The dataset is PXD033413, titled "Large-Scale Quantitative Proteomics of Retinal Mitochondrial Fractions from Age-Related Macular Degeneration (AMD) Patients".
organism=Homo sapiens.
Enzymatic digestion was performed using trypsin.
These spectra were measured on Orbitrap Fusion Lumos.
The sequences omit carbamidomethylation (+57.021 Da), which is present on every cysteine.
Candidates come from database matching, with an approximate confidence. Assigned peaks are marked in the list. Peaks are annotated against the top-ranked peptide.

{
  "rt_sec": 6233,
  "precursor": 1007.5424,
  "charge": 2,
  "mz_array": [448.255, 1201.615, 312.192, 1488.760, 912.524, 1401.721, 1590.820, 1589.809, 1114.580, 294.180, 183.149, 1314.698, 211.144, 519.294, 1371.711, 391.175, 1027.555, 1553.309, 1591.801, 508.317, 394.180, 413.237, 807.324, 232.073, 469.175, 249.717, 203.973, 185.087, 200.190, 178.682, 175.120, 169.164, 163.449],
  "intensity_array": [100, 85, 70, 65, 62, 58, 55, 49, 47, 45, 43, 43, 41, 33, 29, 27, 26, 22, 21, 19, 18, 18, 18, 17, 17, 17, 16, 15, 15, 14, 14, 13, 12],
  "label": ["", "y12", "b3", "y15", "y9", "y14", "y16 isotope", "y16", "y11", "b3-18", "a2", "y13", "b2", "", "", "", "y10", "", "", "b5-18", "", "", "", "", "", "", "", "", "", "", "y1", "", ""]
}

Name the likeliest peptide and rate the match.
PLTITSSLSSDGVLTVNGPR (near certain)

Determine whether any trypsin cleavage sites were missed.
Zero.